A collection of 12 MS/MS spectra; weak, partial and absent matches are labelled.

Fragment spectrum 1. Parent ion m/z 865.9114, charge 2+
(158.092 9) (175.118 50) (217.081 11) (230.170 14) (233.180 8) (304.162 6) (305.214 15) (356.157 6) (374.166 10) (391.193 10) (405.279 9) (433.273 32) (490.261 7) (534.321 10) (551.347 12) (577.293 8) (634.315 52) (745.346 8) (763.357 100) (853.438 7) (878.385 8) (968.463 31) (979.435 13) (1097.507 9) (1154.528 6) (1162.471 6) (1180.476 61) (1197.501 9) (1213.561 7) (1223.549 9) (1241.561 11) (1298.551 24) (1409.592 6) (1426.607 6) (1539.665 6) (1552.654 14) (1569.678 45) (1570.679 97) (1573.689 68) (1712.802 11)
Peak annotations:
m/z 175.12: y1+ +R
m/z 304.16: y2+ +E
m/z 391.19: y3+ +S
m/z 490.26: y4+ +V
m/z 577.29: y5+ +S
m/z 634.32: y6+ +G
m/z 763.36: y7+ +E
m/z 878.39: y8+ +D
m/z 979.44: y9+ +T
m/z 1197.50: y10+ +W[Dioxidation]
m/z 1298.55: y11+ +T
m/z 433.27: b1+ +[TMTpro]-Q
m/z 534.32: b2+ +T
m/z 853.44: b4+ +W[Dioxidation]T
m/z 968.46: b5+ +D
m/z 1097.51: b6+ +E
m/z 1154.53: b7+ +G
m/z 1241.56: b8+ +S
m/z 158.09: y1-NH3+
m/z 374.17: y3-NH3+
m/z 745.35: y7-H2O+
m/z 1180.48: y10-NH3+
m/z 1223.55: b8-H2O+
m/z 1539.67: b11-NH3+
m/z 405.28: a1+
m/z 1213.56: a8+
m/z 217.08: internal TD
m/z 305.21: tag ion
Peptide candidates:
* [TMTpro]-QTW[Dioxidation]TDEGSVSER 0.90

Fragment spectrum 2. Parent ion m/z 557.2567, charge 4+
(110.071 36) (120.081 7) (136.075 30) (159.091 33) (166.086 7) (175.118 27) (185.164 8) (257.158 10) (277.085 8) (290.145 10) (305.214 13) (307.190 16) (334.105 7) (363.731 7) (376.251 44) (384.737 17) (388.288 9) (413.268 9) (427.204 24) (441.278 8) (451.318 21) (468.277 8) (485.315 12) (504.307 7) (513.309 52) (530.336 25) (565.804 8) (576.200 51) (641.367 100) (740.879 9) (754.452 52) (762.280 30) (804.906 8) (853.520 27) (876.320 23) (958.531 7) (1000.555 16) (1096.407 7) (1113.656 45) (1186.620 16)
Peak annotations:
m/z 175.12: y1+ +R
m/z 290.15: y2+ +D
m/z 427.20: y3+ +H
m/z 576.20: y4+ +C[+45.9877]
m/z 762.28: y5+ +W
m/z 876.32: y6+ +N
m/z 1096.41: y8+ +GY
m/z 376.25: b1+ +[+304.2071]-A
m/z 513.31: b2+ +H
m/z 257.16: b2++
m/z 641.37: b3+ +Q
m/z 754.45: b4+ +L
m/z 853.52: b5+ +V
m/z 1000.56: b6+ +M[+15.9949]
m/z 1186.62: b8+ +EG
m/z 485.32: a2+
m/z 277.09: internal M[+15.9949]E
m/z 334.11: internal M[+15.9949]EG
m/z 110.07: Imm-H
m/z 136.08: Imm-Y
m/z 159.09: Imm-W
m/z 305.21: tag ion
Peptide candidates:
* [+304.2071]-AHQLVM[+15.9949]EGYNWC[+45.9877]HDR isolated at M+1 0.90

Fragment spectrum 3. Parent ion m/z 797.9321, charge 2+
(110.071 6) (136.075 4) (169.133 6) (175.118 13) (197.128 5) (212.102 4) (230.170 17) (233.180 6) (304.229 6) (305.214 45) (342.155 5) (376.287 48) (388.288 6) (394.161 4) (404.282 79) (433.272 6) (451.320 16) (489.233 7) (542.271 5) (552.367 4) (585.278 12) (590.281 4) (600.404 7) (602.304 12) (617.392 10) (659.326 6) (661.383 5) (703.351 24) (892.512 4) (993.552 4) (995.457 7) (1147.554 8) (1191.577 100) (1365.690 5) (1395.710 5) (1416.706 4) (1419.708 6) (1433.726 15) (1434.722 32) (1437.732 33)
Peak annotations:
m/z 175.12: y1+ +R
m/z 602.30: y5+
m/z 703.35: y6+ +T
m/z 995.46: y8+ +YE
m/z 1191.58: y10+ +PV
m/z 404.28: b1+ +[TMTpro]-V
m/z 600.40: b3+ +PV
m/z 892.51: b5+ +YE
m/z 993.55: b6+ +T
m/z 585.28: y5-NH3+
m/z 376.29: a1+
m/z 169.13: internal PV-CO
m/z 197.13: internal PV
m/z 394.16: internal YET
m/z 489.23: internal PVYE
m/z 590.28: internal PVYET
m/z 136.08: Imm-Y
m/z 305.21: tag ion
Peptide candidates:
* [TMTpro]-VPVYETPAGW[Oxidation]R 0.45
* [TMTpro]-VPVYETP[Oxidation]AGWR 0.25
The doubt is over which residue is modified.

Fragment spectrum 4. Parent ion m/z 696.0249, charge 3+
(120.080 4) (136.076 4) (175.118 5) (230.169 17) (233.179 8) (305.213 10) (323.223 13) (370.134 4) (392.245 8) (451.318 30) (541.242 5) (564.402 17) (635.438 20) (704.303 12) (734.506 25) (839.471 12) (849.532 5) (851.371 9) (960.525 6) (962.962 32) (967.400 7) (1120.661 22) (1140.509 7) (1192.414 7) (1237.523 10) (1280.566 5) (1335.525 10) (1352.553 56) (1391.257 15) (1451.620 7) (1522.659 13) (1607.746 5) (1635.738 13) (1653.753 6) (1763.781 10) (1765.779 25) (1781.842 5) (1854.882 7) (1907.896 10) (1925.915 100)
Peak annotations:
m/z 451.32: y1+ +K[+304.2071]
m/z 564.40: y2+ +L
m/z 635.44: y3+ +A
m/z 734.51: y4+ +V
m/z 849.53: y5+ +D
m/z 1120.66: y7+ +RD
m/z 392.25: b1+ +[+304.2071]-S
m/z 541.24: b2+ +C[+45.9877]
m/z 704.30: b3+ +Y
m/z 851.37: b4+ +F
m/z 1237.52: b7+ +DRD
m/z 1352.55: b8+ +D
m/z 1451.62: b9+ +V
m/z 1522.66: b10+ +A
m/z 1635.74: b11+ +L
m/z 1335.53: b8-NH3+
m/z 1607.75: a11+
m/z 120.08: Imm-F
m/z 136.08: Imm-Y
m/z 305.21: tag ion
Peptide candidates:
* [+304.2071]-SC[+45.9877]YFDRDDVALK[+304.2071] 0.90

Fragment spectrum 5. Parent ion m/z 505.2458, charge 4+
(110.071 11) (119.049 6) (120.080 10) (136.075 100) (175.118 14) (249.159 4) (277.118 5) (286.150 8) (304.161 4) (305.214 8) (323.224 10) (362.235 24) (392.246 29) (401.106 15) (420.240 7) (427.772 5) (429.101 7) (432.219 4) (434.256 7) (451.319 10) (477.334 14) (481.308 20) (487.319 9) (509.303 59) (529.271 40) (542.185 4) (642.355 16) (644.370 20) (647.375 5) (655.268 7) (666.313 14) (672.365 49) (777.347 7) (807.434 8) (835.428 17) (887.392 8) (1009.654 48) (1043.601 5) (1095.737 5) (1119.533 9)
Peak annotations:
m/z 175.12: y1+ +R
m/z 304.16: y2+ +E
m/z 432.22: y3+ +Q
m/z 529.27: y4+ +P
m/z 642.36: y5+ +L
m/z 362.24: b1+ +[TMTpro]-G
m/z 509.30: b2+ +F
m/z 672.37: b3+ +Y
m/z 835.43: b4+ +Y
m/z 286.15: y2-H2O+
m/z 777.35: y6-H2O+
m/z 1119.53: y9-CH4SO+
m/z 481.31: a2+
m/z 644.37: a3+
m/z 807.43: a4+
m/z 429.10: internal M[Oxidation]QE[Cation:Al]
m/z 542.19: internal LM[Oxidation]QE[Cation:Al]
m/z 120.08: Imm-F
m/z 136.08: Imm-Y
m/z 305.21: tag ion
Peptide candidates:
* [TMTpro]-GFYYLM[Oxidation]QELPQER with an aluminium ion in place of three protons (+23.958 Da) (unlocalised) 0.90

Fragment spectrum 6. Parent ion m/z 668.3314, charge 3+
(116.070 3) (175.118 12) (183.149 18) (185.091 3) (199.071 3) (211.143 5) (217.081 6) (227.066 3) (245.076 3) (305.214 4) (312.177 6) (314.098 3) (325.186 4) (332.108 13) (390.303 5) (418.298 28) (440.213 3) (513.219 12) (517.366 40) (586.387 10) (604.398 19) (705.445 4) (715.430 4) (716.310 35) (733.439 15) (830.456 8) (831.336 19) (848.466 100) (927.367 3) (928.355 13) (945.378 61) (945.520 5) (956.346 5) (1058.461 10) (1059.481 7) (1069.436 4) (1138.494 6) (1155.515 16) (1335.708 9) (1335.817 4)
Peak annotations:
m/z 175.12: y1+ +R
m/z 312.18: y2+ +H
m/z 716.31: y5+ +GEW[Dioxidation]
m/z 831.34: y6+ +D
m/z 945.38: y7+ +N
m/z 1058.46: y8+ +I
m/z 1155.52: y9+ +P
m/z 418.30: b1+ +[TMTpro]-L
m/z 517.37: b2+ +V
m/z 604.40: b3+ +S
m/z 733.44: b4+ +E
m/z 848.47: b5+ +D
m/z 945.52: b6+ +P
m/z 513.22: y3-NH3+
m/z 927.37: y7-H2O+
m/z 928.36: y7-NH3+
m/z 1138.49: y9-NH3+
m/z 586.39: b3-H2O+
m/z 715.43: b4-H2O+
m/z 830.46: b5-H2O+
m/z 390.30: a1+
m/z 705.45: a4+
m/z 183.15: internal PI-CO
m/z 199.07: internal SE-H2O
m/z 211.14: internal PI
m/z 217.08: internal SE
m/z 227.07: internal ED-H2O
m/z 245.08: internal ED
m/z 314.10: internal SED-H2O
m/z 325.19: internal PIN
m/z 332.11: internal SED
m/z 440.21: internal DPIN
m/z 305.21: tag ion
Peptide candidates:
* [TMTpro]-LVSEDPINDGEW[Dioxidation]HR 0.90

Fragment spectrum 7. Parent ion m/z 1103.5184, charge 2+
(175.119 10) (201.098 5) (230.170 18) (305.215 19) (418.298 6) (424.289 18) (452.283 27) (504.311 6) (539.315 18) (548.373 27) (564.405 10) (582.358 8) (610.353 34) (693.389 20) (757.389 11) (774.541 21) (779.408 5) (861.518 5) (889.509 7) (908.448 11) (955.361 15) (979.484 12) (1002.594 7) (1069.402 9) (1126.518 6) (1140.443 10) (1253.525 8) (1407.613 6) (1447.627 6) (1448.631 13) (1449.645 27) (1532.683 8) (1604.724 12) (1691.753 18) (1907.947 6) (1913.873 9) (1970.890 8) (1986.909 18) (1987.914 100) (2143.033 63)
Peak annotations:
m/z 175.12: y1+ +R
m/z 955.36: y9+
m/z 1069.40: y10+ +N
m/z 1140.44: y11+ +A
m/z 1253.53: y12+ +L
m/z 1449.65: y14+ +PV
m/z 452.28: b1+ +[+304.2071]-F
m/z 539.32: b2+ +S
m/z 610.35: b3+ +A
m/z 757.39: b4+ +M[+15.9949]
m/z 1532.68: y15-CH4SO+
m/z 693.39: b4-CH4SO+
m/z 889.51: b6-CH4SO+
m/z 1002.59: b7-CH4SO+
m/z 424.29: a1+
m/z 582.36: a3+
m/z 305.22: tag ion
Peptide candidates:
* [+304.2071]-FSAM[+15.9949]PVLANPAATAAC[+45.9877]C[+45.9877]R 0.90

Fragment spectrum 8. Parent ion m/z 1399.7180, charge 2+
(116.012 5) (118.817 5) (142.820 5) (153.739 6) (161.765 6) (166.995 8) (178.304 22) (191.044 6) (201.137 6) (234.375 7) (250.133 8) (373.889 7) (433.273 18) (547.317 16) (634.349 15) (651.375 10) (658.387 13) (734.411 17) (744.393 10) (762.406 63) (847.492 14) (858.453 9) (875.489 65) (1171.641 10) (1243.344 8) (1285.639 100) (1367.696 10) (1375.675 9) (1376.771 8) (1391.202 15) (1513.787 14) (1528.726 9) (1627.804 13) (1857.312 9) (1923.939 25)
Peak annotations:
m/z 658.39: y5+
m/z 1285.64: y11+
m/z 1528.73: y13+ +QN[Deamidated]
m/z 1627.80: y14+ +V
m/z 1923.94: y17+ +PAQ
m/z 433.27: b1+ +[TMTpro]-Q
m/z 547.32: b2+ +N
m/z 634.35: b3+ +S
m/z 762.41: b4+ +Q
m/z 875.49: b5+ +L
m/z 1171.64: b8+ +PAQ
m/z 1513.79: b11+ +VQN[Deamidated]
m/z 744.39: b4-H2O+
m/z 734.41: a4+
m/z 847.49: a5+
m/z 1391.20: parent-NH3++
Peptide candidates:
* [TMTpro]-QNSQLPAQVQN[Deamidated]GPSQEELEIQR 0.90

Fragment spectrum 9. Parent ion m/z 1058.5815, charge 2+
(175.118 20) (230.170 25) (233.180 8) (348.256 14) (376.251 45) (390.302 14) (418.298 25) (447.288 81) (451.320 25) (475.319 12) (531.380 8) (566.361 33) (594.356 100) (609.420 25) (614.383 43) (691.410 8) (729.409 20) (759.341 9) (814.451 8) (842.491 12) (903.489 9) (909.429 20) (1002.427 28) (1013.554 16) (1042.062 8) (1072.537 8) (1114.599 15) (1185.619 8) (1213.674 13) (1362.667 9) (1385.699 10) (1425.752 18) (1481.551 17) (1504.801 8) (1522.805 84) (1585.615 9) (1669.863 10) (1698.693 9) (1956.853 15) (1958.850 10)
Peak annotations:
m/z 451.32: y1+ +K[TMTpro]
m/z 614.38: y2+ +Y
m/z 729.41: y3+ +D
m/z 842.49: y4+ +L
m/z 1013.55: y6+ +GN
m/z 1114.60: y7+ +T
m/z 1213.67: y8+ +V
m/z 1425.75: y10+ +PD
m/z 1522.81: y11+ +P
m/z 1669.86: y12+ +F
m/z 376.25: b1+ +[TMTpro]-A
m/z 447.29: b2+ +A
m/z 594.36: b3+ +F
m/z 691.41: b4+ +P
m/z 903.49: b6+ +PD
m/z 1504.80: y11-H2O+
m/z 348.26: a1+
m/z 566.36: a3+
Peptide candidates:
* [TMTpro]-AAFPPDVTGNLDYK[TMTpro] 0.99

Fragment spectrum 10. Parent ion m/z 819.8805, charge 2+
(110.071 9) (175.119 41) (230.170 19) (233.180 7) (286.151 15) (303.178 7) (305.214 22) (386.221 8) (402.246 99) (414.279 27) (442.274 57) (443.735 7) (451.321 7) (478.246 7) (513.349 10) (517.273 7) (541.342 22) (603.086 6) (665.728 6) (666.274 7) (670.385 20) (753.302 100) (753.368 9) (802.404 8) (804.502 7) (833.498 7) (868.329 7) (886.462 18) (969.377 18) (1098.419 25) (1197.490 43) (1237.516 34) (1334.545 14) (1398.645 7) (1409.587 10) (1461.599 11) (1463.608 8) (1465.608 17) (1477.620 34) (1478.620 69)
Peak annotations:
m/z 175.12: y1+ +R
m/z 303.18: y2+ +Q
m/z 402.25: y3+ +V
m/z 517.27: y4+ +D
m/z 666.27: y5+ +C[+45.9877]
m/z 753.30: y6+ +S
m/z 868.33: y7+ +N[+0.9840]
m/z 969.38: y8+ +T
m/z 1098.42: y9+ +E
m/z 1197.49: y10+ +V
m/z 442.27: b1+ +[+304.2071]-H
m/z 541.34: b2+ +V
m/z 670.39: b3+ +E
m/z 886.46: b5+ +TN[+0.9840]
m/z 443.74: b5++
m/z 1237.52: b8+ +SC[+45.9877]D
m/z 286.15: y2-NH3+
m/z 478.25: b6-H2O++
m/z 414.28: a1+
m/z 513.35: a2+
m/z 110.07: Imm-H
m/z 305.21: tag ion
Peptide candidates:
* [+304.2071]-HVETN[+0.9840]SC[+45.9877]DVQR 0.90

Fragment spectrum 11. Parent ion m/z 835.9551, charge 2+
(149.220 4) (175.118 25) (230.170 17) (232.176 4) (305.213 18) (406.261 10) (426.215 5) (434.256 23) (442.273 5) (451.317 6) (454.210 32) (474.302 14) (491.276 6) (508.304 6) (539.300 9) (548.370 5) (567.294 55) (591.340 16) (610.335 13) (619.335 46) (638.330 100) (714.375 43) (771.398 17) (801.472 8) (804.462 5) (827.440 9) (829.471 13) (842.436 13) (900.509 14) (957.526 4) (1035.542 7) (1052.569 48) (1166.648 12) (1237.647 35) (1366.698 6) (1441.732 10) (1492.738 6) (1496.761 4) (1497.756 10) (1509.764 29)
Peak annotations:
m/z 175.12: y1+ +R
m/z 474.30: y4+ +VSI
m/z 714.38: y6+ +E[Dehydrated]E
m/z 771.40: y7+ +G
m/z 842.44: y8+ +A
m/z 1052.57: y10+ +PL
m/z 1237.65: y12+ +GQ
m/z 434.26: b1+ +[TMTpro]-E
m/z 491.28: b2+ +G
m/z 619.34: b3+ +Q
m/z 829.47: b5+ +PL
m/z 900.51: b6+ +A
m/z 957.53: b7+ +G
m/z 1035.54: y10-NH3+
m/z 406.26: a1+
m/z 591.34: a3+
m/z 801.47: a5+
m/z 827.44: parent-NH3++
m/z 305.21: tag ion
Peptide candidates:
* [TMTpro]-EGQPLAGE[Dehydrated]EVSIR 0.45
* [TMTpro]-EGQPLAGEE[Dehydrated]VSIR 0.45
The doubt is over which residue is modified.

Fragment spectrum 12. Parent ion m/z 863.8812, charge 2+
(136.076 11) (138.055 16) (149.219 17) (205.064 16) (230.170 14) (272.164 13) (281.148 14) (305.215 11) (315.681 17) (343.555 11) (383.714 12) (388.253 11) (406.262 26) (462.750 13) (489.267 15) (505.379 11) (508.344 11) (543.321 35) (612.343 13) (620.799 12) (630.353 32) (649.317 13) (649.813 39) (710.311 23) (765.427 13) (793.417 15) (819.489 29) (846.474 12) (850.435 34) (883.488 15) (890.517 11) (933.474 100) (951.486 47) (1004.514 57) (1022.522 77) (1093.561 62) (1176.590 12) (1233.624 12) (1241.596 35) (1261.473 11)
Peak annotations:
m/z 281.15: y2+ +VY
m/z 406.26: b1+ +[+304.2071]-T
m/z 543.32: b2+ +H
m/z 630.35: b3+ +S
m/z 793.42: b4+ +Y
m/z 850.44: b5+ +G
m/z 951.49: b6+ +T
m/z 1022.52: b7+ +A
m/z 1093.56: b8+ +A
m/z 620.80: b9++ +M[+15.9949]
m/z 649.32: b10++ +G
m/z 612.34: b3-H2O+
m/z 933.47: b6-H2O+
m/z 1004.51: b7-H2O+
m/z 1176.59: b9-CH4SO+
m/z 1233.62: b10-CH4SO+
m/z 765.43: a4+
m/z 205.06: internal M[+15.9949]G
m/z 136.08: Imm-Y
m/z 305.22: tag ion
Peptide candidates:
* [+304.2071]-THSYGTAAM[+15.9949]GC[+45.9877]VY 0.90

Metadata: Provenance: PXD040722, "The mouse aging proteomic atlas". Material from Mus musculus was analysed. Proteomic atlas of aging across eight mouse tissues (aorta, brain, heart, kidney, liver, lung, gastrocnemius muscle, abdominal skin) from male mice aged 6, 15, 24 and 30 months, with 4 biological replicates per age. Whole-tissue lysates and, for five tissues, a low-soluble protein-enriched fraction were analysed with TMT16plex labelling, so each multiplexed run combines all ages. Cleaved with trypsin. Recorded on Orbitrap Fusion Lumos.